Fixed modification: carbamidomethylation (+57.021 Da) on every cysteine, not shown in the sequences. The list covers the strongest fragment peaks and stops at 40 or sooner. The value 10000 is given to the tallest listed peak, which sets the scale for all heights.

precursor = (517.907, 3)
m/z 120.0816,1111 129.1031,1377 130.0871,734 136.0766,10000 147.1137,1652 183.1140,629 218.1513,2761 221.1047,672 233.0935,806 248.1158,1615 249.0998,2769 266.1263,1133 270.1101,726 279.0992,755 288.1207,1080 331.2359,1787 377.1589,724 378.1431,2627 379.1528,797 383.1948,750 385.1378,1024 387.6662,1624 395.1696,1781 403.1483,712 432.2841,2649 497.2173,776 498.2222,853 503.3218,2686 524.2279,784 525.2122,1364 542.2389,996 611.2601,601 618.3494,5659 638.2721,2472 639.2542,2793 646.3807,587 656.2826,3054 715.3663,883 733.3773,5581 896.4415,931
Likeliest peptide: QHEFNYDDATLAK (very strong)
Elemental formula: C68H98N18O24 | Backbone bonds with an ion: 11 of 12 | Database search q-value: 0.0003 | Protein: Formate--tetrahydrofolate ligase (ftsH, Q1PUK7) | Location: 158-170 | Neutral mass: 1550.699 Da
Matched peaks:
120.0816 imm. F
129.1031 y1-H2O+
130.0871 y1-NH3+
136.0766 imm. Y
147.1137 y1+
218.1513 y2+
248.1158 b2-H2O+
249.0998 b2-NH3+
266.1263 b2+
270.1101 DAT-H2O internal
279.0992 YD internal
288.1207 DAT internal
331.2359 y3+
377.1589 b3-H2O+
378.1431 b3-NH3+
395.1696 b3+
403.1483 DDAT internal
432.2841 y4+
503.3218 y5+
524.2279 b4-H2O+
525.2122 b4-NH3+
542.2389 b4+
618.3494 y6+
638.2721 b5-H2O+
639.2542 b5-NH3+
656.2826 b5+
715.3663 y7-H2O+
733.3773 y7+
896.4415 y8+

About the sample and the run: Sample source (organism): Candidatus Kuenenia stuttgartensis. Sample details: run type: fraction series; strain: CSTR1; material: cell extract; extract: size exclusion fraction F4 (0.5 mL); fraction: F4. Digested with trypsin. The spectra come from Orbitrap Fusion, and fragmentation was by HCD.